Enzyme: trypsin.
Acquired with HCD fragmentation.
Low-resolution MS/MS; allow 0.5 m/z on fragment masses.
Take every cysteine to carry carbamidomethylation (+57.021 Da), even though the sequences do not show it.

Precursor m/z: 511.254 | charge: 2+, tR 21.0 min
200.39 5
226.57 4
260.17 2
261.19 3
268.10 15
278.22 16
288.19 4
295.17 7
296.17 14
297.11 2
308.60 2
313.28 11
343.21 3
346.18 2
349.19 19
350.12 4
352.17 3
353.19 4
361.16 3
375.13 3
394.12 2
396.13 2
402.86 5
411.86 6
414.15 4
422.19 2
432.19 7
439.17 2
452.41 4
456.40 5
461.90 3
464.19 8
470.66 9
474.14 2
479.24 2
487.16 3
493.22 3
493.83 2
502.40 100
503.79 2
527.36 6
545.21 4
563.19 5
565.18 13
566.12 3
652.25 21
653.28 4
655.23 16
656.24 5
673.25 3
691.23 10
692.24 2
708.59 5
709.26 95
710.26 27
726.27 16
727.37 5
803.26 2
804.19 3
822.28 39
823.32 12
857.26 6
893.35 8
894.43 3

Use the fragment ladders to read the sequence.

The precursor sits at m/z 511.254 with charge 2+, so the neutral mass is 1020.493 Da.

The y series is read from the C-terminus and starts from water plus a proton (19.018):
y2 278.22: +259.20 = a mass that would fit C(+57.02) + V, or K/Q + M
y3 349.19: +70.97 = A
y4 464.19: +115.00 = D
y5 565.18: +100.99 = T
y6 652.25: +87.07 = S
y7 709.26: +57.01 = G
y8 822.28: +113.02 = L/I
y9 893.35: +71.07 = A
Beyond the last y ion, up to the whole peptide (MH+): 128.15 = K/Q

The b ladder begins at 1.007 (a proton) and is read from the N-terminus:
b? 313.28: +312.27 = a mass that would fit R + R
b? 673.25: +359.97 = an unread stretch
Last b ion to MH+ minus water: 330.24 = an unread stretch

Sequence with mass gaps: (K/Q)ALGSTDA[gap 259.20]. I and L are not distinguished.

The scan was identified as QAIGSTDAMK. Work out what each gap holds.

- MK: calculated 259.135, observed 259.20
Total: 1020.491 Da calculated, 1020.493 Da from the precursor.

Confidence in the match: near certain
Fragment matches:
260.17,y2-H2O
278.22,y2
295.17,b3-H2O
296.17,b3-NH3
313.28,b3
349.19,y3
350.12,y3 M+1
352.17,b4-H2O
353.19,b4-NH3
439.17,b5-H2O
464.19,y4
502.40,p-H2O++
565.18,y5
566.12,y5 M+1
652.25,y6
653.28,y6 M+1
655.23,b7-H2O
673.25,b7
691.23,y7-H2O
709.26,y7
710.26,y7 M+1
726.27,b8-H2O
822.28,y8
823.32,y8 M+1
857.26,b9-H2O
893.35,y9
894.43,y9 M+1